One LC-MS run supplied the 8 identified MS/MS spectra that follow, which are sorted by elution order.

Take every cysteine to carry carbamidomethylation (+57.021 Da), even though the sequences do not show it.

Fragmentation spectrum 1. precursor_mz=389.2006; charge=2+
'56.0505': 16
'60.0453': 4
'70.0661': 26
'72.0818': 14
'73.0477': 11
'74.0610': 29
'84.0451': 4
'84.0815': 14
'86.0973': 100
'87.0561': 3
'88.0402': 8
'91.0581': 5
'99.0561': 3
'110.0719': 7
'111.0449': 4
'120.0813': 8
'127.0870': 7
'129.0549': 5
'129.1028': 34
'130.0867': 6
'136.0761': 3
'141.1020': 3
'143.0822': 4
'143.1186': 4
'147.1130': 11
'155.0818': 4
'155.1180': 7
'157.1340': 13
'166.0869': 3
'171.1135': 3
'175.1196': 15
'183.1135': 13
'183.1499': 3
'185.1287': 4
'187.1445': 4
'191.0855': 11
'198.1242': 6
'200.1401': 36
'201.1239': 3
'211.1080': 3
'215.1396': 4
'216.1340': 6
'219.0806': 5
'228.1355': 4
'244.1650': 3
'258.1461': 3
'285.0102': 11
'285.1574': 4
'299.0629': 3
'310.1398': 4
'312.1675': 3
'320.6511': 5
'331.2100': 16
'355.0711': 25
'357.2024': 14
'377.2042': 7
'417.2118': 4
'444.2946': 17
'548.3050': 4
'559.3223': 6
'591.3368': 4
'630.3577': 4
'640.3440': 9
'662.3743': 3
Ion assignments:
immonium L/I: 86.0973
y4: 444.2946
y3: 331.2100
y1: 175.1196
prec-CH4SO++: 357.2024
immonium V: 72.0818
a2: 191.0855
immonium D: 88.0402
y5: 559.3223
b2: 219.0806
y6: 630.3577
b2-CH4SO: 155.0818
Interpretation: M[Oxidation]ADLGVR (0.99)
Modified residues: oxidation on M1
Molecular formula: C31H56N10O11S
Error: +2.0 ppm
From protein: Pyrroline-5-carboxylate reductase (FUG_LOCUS402546, A0A2H3GAS8)
Protein's organism: Gibberella zeae
Neutral mass: 776.387 Da
Residues the ladder does not order: G5-V6

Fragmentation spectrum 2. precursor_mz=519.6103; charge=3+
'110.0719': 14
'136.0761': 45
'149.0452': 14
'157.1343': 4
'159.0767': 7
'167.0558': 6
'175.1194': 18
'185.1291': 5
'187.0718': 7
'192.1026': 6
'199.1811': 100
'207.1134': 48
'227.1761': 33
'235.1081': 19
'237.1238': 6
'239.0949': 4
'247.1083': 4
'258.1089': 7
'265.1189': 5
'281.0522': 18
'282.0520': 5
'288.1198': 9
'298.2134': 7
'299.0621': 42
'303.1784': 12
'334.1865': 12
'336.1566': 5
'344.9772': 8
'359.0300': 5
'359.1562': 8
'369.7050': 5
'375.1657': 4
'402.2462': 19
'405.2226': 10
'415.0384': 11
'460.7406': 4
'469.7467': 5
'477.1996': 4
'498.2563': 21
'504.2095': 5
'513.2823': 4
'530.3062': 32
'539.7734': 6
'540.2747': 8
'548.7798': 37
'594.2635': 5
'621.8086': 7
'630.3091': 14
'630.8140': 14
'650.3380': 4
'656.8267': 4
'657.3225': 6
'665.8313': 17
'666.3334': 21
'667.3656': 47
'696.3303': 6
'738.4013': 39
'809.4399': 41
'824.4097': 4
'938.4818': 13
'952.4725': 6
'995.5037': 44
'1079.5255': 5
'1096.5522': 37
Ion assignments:
a2: 199.1811
int(AY-CO): 207.1134
y5: 667.3656
immonium Y: 136.0761
y9: 995.5037
y7: 809.4399
y6: 738.4013
y10: 1096.5522
y10++: 548.7798
b2: 227.1761
y4: 530.3062
y12++ iso1: 666.3334
y9++: 498.2563
y3: 402.2462
int(AY): 235.1081
y1: 175.1194
y12++: 665.8313
y11++ iso1: 630.8140
immonium H: 110.0719
y11++: 630.3091
y8: 938.4818
y5++: 334.1865
y2: 303.1784
y7++: 405.2226
int(TGE): 288.1198
int(TGEA): 359.1562
b3: 298.2134
int(GEA): 258.1089
int(TG): 159.0767
int(GE): 187.0718
y12-NH3++: 657.3225
int(YT-CO): 237.1238
y10-H2O++: 539.7734
int(AYT): 336.1566
int(YT): 265.1189
y6++: 369.7050
int(IA): 185.1291
y8++: 469.7467
y10-NH3: 1079.5255
y4-NH3: 513.2823
y8-H2O++: 460.7406
y5-NH3: 650.3380
y12-H2O++: 656.8267
int(IA-CO): 157.1343
int(YT-H2O): 247.1083
Interpretation: IIAYTGEAAHQVQR (0.99)
Modified residues: none
Molecular formula: C68H109N21O21
Error: -1.0 ppm
From protein: Alanine--tRNA ligase (ALA1, A0A4U9FCW1)
Protein's organism: Gibberella zeae
Neutral mass: 1555.809 Da
Residues the ladder does not order: none

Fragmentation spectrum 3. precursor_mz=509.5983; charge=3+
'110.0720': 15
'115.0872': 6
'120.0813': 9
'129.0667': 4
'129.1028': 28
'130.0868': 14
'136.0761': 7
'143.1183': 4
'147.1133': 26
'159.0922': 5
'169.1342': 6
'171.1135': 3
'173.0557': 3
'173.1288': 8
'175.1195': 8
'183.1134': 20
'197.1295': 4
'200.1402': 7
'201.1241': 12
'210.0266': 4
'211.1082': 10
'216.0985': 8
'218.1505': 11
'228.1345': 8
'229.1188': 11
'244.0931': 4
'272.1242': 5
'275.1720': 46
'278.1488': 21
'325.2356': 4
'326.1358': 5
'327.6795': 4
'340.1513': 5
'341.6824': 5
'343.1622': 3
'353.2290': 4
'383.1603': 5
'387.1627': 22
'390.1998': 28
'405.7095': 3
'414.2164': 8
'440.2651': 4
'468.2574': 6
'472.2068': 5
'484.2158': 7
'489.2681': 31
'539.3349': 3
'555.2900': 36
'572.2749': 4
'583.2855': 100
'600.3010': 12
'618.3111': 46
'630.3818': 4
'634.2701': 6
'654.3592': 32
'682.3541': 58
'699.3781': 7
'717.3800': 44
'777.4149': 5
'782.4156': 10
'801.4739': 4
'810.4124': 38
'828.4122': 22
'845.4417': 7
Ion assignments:
b5: 583.2855
b6: 682.3541
y6: 618.3111
y3: 275.1720
y7: 717.3800
b7: 810.4124
a5: 555.2900
a6: 654.3592
y5: 489.2681
y1-H2O: 129.1028
y4: 390.1998
y1: 147.1133
y8-NH3: 828.4122
b3: 387.1627
y1-NH3: 130.0868
y2-NH3: 201.1241
y6-H2O: 600.3010
int(VE): 229.1188
y2: 218.1505
a7: 782.4156
int(VE-H2O): 211.1082
y8-H2O++: 414.2164
int(VQ): 228.1345
y8: 845.4417
b4: 484.2158
y2-H2O: 200.1402
int(DRPV): 468.2574
int(PV-CO): 169.1342
b6++: 341.6824
int(VDG): 272.1242
int(DGA): 244.0931
int(RPV): 353.2290
int(GA): 129.0667
int(PV): 197.1295
b7++: 405.7095
int(VDGA): 343.1622
int(DG): 173.0557
Interpretation: DDRPVVQVEVDGAK (0.99)
Modified residues: none
Molecular formula: C64H107N19O24
Error: -0.4 ppm
From protein: Endoplasmic reticulum chaperone BIP (FUG_LOCUS188013, A0A2H3FCH4)
Protein's organism: Gibberella zeae
Neutral mass: 1525.773 Da
Residues the ladder does not order: D1-R3

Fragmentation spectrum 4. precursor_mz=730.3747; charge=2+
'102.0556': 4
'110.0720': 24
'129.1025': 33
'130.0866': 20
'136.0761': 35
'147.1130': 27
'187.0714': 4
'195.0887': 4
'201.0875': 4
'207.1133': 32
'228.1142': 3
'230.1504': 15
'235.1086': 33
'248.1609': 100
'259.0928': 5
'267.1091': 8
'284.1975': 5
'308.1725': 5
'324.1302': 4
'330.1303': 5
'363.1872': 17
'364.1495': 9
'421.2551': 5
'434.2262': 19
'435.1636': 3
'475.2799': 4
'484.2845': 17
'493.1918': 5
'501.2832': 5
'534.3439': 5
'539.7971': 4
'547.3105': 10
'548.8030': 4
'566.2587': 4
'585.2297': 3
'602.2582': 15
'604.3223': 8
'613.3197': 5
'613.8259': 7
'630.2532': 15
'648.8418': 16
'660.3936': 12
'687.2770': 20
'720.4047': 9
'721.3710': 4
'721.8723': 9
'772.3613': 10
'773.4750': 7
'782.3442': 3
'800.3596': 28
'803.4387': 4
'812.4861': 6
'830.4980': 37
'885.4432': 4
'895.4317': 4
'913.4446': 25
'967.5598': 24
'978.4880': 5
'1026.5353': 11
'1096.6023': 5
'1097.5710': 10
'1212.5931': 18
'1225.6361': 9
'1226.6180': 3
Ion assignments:
y2: 248.1609
y8: 830.4980
immonium Y: 136.0761
b2: 235.1086
y1-H2O: 129.1025
a2: 207.1133
b7: 800.3596
y1: 147.1130
b8: 913.4446
immonium H: 110.0720
y9: 967.5598
y1-NH3: 130.0866
b6: 687.2770
y4: 434.2262
b11: 1212.5931
y3: 363.1872
y9++: 484.2845
y12++: 648.8418
b5: 630.2532
y2-H2O: 230.1504
a5: 602.2582
y6: 660.3936
b9: 1026.5353
a7: 772.3613
b10: 1097.5710
y5: 547.3105
b3: 364.1495
prec-NH3++: 721.8723
y11: 1225.6361
y11-H2O++: 604.3223
int(EH): 267.1091
y11++ iso1: 613.8259
y7: 773.4750
y8-H2O: 812.4861
int(EE): 259.0928
int(HGIL): 421.2551
y10: 1096.6023
int(GIL): 284.1975
int(AEE): 330.1303
y11++: 613.3197
int(HGI): 308.1725
b4: 493.1918
prec-H2O++: 721.3710
int(AE): 201.0875
y10++: 548.8030
b8-H2O: 895.4317
a8: 885.4432
y10-H2O++: 539.7971
immonium E: 102.0556
int(AD): 187.0714
int(HG): 195.0887
y9-H2O++: 475.2799
int(EHG): 324.1302
b7-H2O: 782.3442
Interpretation: YAEEHGILLADTK (0.99)
Modified residues: none
Molecular formula: C65H102N16O22
Error: -0.4 ppm
From protein: Phosphoribosylaminoimidazole-succinocarboxamide synthase (FUG_LOCUS392028, A0A2H3GG72)
Protein's organism: Gibberella zeae
Neutral mass: 1458.735 Da
Residues the ladder does not order: none

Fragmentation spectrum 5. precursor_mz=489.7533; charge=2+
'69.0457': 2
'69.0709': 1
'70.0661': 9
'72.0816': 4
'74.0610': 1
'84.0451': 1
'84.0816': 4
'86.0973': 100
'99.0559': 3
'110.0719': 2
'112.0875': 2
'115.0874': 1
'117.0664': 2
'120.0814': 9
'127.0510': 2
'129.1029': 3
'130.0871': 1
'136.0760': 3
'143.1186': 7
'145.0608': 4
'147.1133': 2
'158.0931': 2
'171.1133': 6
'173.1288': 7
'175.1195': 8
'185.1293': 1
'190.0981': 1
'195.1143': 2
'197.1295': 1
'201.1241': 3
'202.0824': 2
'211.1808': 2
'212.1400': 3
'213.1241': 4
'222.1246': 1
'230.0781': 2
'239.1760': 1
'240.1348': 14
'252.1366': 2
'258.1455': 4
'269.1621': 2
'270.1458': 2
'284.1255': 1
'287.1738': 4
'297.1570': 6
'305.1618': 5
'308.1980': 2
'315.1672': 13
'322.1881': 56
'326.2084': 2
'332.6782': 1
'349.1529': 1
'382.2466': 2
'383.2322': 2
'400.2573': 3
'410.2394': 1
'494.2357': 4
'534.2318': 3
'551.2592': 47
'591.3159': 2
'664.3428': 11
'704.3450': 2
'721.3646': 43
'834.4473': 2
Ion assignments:
immonium L/I: 86.0973
y2: 322.1881
y5: 551.2592
y7: 721.3646
b3-H2O: 240.1348
b4: 315.1672
y6: 664.3428
immonium F: 120.0814
y1: 175.1195
int(SL-CO): 173.1288
int(LG-CO): 143.1186
int(LG): 171.1133
b4-H2O: 297.1570
y2-NH3: 305.1618
b3: 258.1455
y4: 494.2357
b2: 145.0608
a4: 287.1738
y5-NH3: 534.2318
int(SL): 201.1241
a2: 117.0664
b2-H2O: 127.0510
y8: 834.4473
y7-NH3: 704.3450
y1-NH3: 158.0931
immonium R-NH3: 112.0875
int(GGD): 230.0781
b5-H2O: 410.2394
y6++: 332.6782
Interpretation: GSLGIGGDFR (0.99)
Modified residues: none
Molecular formula: C42H67N13O14
Error: -1.0 ppm
Neutral mass: 977.492 Da
Residues the ladder does not order: G1-S2, G7-D8

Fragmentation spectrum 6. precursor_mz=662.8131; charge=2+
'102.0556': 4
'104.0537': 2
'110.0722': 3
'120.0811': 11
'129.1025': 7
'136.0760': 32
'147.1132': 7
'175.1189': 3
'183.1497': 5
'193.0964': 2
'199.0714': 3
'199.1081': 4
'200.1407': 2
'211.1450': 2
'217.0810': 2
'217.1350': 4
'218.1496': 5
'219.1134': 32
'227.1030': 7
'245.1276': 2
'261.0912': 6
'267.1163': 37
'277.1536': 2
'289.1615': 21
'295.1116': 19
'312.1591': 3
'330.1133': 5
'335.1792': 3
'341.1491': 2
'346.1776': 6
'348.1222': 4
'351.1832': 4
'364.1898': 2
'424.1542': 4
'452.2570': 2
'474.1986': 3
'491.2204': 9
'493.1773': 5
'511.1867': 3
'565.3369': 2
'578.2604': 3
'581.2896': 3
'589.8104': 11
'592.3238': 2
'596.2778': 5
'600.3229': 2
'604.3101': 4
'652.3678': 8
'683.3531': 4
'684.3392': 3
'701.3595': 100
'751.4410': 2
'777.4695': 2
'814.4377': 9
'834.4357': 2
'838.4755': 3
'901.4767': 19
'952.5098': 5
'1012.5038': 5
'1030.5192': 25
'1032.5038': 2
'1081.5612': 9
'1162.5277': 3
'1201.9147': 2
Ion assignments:
y7: 701.3595
a2: 267.1163
immonium Y: 136.0760
y10: 1030.5192
y3: 289.1615
y9: 901.4767
b2: 295.1116
y5: 491.2204
y8: 814.4377
int(ME): 261.0912
b4-H2O: 493.1773
int(MES-H2O): 330.1133
y10-H2O: 1012.5038
int(LP-CO): 183.1497
y7++: 351.1832
int(MES): 348.1222
b3: 424.1542
y6: 604.3101
y7-H2O: 683.3531
immonium E: 102.0556
int(ES-H2O): 199.0714
y1: 175.1189
b4: 511.1867
y7-NH3: 684.3392
y5-NH3: 474.1986
immonium M: 104.0537
int(LP): 211.1450
int(ES): 217.0810
Interpretation: YMESLPISDGGR (0.99)
Modified residues: none
Molecular formula: C56H89N15O20S
Error: -0.9 ppm
From protein: Cyclin-dependent kinase 1 (FUG_LOCUS671, A0A2H3G0I7)
Protein's organism: Gibberella zeae
Neutral mass: 1323.612 Da
Residues the ladder does not order: Y1-M2, S8-D9
Likely interfering peptide: FPENSVSLYAAK [z=2] - y1 147.1132, y2 218.1496, b2 245.1276, y5 565.3369, y6 652.3678, y7 751.4410, y9 952.5098, y10 1081.5612

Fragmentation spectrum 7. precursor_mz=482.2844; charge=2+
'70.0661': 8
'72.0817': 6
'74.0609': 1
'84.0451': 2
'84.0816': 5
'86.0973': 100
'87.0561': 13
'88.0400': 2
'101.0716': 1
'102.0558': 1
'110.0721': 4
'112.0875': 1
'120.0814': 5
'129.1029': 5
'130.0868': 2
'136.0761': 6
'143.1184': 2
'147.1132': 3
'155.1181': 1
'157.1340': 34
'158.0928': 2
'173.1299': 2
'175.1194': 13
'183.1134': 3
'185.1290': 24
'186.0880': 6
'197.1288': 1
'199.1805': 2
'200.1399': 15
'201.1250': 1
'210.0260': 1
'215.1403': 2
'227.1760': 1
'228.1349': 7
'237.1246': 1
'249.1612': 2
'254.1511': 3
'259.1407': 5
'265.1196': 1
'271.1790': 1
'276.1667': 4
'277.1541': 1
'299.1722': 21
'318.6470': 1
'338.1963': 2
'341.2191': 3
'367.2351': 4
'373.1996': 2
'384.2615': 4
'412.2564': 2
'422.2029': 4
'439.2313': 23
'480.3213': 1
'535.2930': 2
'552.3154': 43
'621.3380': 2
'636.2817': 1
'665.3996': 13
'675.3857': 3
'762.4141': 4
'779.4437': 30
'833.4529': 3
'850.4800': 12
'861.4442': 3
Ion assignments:
immonium L/I: 86.0973
y4: 552.3154
a2: 157.1340
y6: 779.4437
b2: 185.1290
y3: 439.2313
b3: 299.1722
int(NI-CO): 200.1399
y5: 665.3996
immonium N: 87.0561
y1: 175.1194
y7: 850.4800
int(NI): 228.1349
int(AN): 186.0880
immonium Y: 136.0761
y2-NH3: 259.1407
y2: 276.1667
y3-NH3: 422.2029
a4: 384.2615
y6-NH3: 762.4141
y7-NH3: 833.4529
int(NIL): 341.2191
b4: 412.2564
y1-NH3: 158.0928
int(IL-CO): 199.1805
y4-NH3: 535.2930
int(LY-CO): 249.1612
immonium R-NH3: 112.0875
int(YT-CO): 237.1246
int(IL): 227.1760
immonium T: 74.0609
int(LY): 277.1541
int(YT): 265.1196
a3: 271.1790
Interpretation: LANILYTR (0.99)
Modified residues: none
Molecular formula: C44H74N12O12
Error: -0.7 ppm
From protein: Oxidoreductase bli-4, mitochondrial (FUG_LOCUS145042, A0A2H3GA49)
Protein's organism: Gibberella zeae
Neutral mass: 962.554 Da
Residues the ladder does not order: none

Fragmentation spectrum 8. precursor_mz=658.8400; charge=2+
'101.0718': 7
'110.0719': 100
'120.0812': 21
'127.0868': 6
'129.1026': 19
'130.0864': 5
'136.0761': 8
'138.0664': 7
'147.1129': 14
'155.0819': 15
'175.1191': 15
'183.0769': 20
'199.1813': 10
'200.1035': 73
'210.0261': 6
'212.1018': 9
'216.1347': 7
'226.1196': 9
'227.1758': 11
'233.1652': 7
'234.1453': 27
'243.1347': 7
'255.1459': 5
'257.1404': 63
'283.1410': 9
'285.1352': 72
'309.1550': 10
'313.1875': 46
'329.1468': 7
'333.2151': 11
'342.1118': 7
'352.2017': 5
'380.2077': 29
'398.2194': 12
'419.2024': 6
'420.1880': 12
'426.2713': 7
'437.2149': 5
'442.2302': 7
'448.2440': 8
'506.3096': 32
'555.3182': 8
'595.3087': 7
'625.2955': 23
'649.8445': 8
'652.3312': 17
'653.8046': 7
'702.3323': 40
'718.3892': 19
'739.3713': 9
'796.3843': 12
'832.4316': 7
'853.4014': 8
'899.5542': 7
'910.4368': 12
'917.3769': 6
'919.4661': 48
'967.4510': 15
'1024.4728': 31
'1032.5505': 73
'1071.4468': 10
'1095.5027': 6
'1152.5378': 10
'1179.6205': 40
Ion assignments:
immonium H: 110.0719
y9: 1032.5505
b2: 285.1352
a2: 257.1404
y8: 919.4661
y10: 1179.6205
y4: 506.3096
b3-H2O: 380.2077
immonium F: 120.0812
y6: 718.3892
y1: 175.1191
b3: 398.2194
int(NP): 212.1018
y7: 832.4316
Interpretation: HFISNPDLAFR (0.99)
Modified residues: none
Molecular formula: C61H89N17O16
Error: -1.4 ppm
Neutral mass: 1315.665 Da
Residues the ladder does not order: P6-D7, L8-F10

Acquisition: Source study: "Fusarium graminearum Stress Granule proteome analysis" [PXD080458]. The sample is from Fusarium graminearum. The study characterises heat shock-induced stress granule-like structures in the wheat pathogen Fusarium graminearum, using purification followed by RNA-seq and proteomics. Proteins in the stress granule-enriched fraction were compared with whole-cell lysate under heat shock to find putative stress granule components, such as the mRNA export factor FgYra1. Recorded for this sample: extract: stress granule-enriched fraction. Proteins were proteolysed with trypsin. Instrument: Q Exactive.